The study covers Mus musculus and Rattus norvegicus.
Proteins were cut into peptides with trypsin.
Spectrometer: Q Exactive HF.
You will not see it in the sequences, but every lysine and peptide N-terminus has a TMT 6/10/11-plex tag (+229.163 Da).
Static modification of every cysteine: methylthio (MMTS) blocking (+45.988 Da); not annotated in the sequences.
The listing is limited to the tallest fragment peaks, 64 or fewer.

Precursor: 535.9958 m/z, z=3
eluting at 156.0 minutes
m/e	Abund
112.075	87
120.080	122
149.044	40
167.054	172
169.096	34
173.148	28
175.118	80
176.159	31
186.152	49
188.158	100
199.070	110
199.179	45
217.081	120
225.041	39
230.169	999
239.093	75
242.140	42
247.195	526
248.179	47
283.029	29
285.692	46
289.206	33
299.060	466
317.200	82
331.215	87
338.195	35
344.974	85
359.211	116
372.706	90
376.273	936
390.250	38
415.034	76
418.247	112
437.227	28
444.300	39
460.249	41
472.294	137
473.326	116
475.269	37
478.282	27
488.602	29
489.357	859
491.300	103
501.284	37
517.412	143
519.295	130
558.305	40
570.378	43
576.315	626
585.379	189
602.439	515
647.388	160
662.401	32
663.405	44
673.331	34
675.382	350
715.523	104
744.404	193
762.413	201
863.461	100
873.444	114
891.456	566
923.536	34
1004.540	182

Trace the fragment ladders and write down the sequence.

Precursor m/z 535.9958 at 3+ works out to 1604.966 Da neutral mass.

y series (read from the C-terminus; start 19.018, water plus a proton):
y1 376.273: +357.255 = K(+229.16)
y2 489.357: +113.084 = L/I
y3 602.439: +113.082 = L/I
y4 715.523: +113.084 = L/I
Delta mass, final y ion to intact peptide (MH+): 890.45 = a gap that this step does not resolve

From a start of one proton (1.007), the b ions read from the N-terminal end:
b1 317.200: +316.193 = S with the terminal +229.16
b2 418.247: +101.047 = T
b3 519.295: +101.048 = T
b4 576.315: +57.020 = G
b5 675.382: +99.067 = V
b6 762.413: +87.031 = S
b7 891.456: +129.043 = E
b8 1004.540: +113.084 = L/I
MH+ minus water minus the last b ion: 583.42 = a gap that this step does not resolve

Assigned peptide STTGVSEILLK, theoretical mass 1604.975 Da. Caveat: nothing in these steps tells L from I.

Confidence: near certain, 99%
Marked peaks:
- 376.273: y1
- 489.357: y2
- 602.439: y3
- 715.523: y4
- 317.200: b1
- 418.247: b2
- 519.295: b3
- 576.315: b4
- 675.382: b5
- 762.413: b6
- 891.456: b7
- 1004.540: b8
- 501.284: b3-H2O
- 558.305: b4-H2O
- 744.404: b6-H2O
- 873.444: b7-H2O
- 289.206: a1
- 390.250: a2
- 491.300: a3
- 647.388: a5
- 863.461: a7
- 199.070: int. SE-H2O
- 217.081: int. SE
- 230.169: cleaved tag